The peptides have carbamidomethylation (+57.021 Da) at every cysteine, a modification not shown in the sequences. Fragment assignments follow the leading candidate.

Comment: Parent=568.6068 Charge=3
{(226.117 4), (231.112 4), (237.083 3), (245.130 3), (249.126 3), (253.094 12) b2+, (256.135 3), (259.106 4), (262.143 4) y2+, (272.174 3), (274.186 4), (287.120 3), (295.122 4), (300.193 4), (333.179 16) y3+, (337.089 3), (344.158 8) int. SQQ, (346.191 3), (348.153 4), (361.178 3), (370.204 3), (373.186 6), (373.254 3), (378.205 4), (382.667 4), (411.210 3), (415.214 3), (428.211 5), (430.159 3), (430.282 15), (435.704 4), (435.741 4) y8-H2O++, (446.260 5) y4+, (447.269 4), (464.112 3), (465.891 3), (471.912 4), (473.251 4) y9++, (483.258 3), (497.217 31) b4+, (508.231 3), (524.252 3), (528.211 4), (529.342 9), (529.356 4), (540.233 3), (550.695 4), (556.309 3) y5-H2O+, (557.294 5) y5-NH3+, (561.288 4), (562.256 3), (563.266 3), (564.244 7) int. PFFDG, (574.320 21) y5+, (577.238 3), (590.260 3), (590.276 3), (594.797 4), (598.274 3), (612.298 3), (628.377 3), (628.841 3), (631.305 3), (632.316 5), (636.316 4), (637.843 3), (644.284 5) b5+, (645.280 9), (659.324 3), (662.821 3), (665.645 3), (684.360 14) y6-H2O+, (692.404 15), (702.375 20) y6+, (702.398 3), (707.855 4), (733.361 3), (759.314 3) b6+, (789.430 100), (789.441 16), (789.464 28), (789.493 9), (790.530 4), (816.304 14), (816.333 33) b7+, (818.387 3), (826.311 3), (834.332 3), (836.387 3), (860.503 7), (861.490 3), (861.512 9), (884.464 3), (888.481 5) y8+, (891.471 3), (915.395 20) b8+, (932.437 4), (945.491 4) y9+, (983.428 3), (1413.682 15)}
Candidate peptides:
  HDPFFDGVSQQLADK (secure, 99%)
Modifications: none | Molecular formula: C76H110N20O25 | Monoisotopic mass: 1702.7951 Da | Precursor mass error: +2.0 ppm | Bond coverage: 11 of 14 | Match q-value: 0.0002 | Protein match: NADH-quinone oxidoreductase subunit B (nuoB, B8GWV5) | Protein positions: 37-51 | Protein's organism: Caulobacter vibrioides | Neutral mass: 1702.799 Da | Peptide ends: one end was not made by the enzyme | Residues the ladder does not order: H1-D2, P3-F4, D14-K15

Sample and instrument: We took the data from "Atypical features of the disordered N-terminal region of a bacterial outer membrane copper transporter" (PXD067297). The sample analysed here came from Caulobacter vibrioides NA1000. Peptides were generated by digestion with trypsin. Note that the instrument was timsTOF Pro.